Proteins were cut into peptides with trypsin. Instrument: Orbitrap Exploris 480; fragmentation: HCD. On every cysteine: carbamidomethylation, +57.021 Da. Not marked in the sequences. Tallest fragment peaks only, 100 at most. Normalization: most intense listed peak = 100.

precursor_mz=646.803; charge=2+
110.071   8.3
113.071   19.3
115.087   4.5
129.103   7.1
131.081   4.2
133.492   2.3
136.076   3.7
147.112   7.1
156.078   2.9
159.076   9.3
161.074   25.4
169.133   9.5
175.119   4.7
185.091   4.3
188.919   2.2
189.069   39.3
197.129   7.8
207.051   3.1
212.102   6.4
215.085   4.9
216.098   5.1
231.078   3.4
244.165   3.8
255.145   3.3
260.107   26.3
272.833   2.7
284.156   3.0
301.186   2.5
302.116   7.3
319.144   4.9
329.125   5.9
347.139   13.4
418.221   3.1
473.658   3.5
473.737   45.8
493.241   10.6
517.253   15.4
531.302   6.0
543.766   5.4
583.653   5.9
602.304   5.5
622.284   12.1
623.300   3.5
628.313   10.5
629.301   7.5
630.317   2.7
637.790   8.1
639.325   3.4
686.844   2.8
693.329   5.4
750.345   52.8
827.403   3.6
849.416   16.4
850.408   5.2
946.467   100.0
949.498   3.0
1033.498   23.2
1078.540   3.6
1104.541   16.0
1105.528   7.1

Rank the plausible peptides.
  GMASPVGAEGGMTK - almost certain, 99%

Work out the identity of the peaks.
y1 +K 147.112 | y5 493.241 | y6 +E 622.284 | y7 +A 693.329 | y8 +G 750.345 | y9 +V 849.416 | y10 +P 946.467 | y10++ 473.737 | y11 +S 1033.498 | y11++ 517.253 | y12 +A 1104.541 | b2 +GM 189.069 | b3 +A 260.107 | b4 +S 347.139 | y1-H2O 129.103 | y12-H2O++ 543.766 | b4-H2O 329.125 | a2 161.074 | a4 319.144 | precursor-H2O++ 637.790 | int AS-CO 131.081 | int AS 159.076 | int PV-CO 169.133 | int SP 185.091 | int PV 197.129

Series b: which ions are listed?
b2, b3 and b4.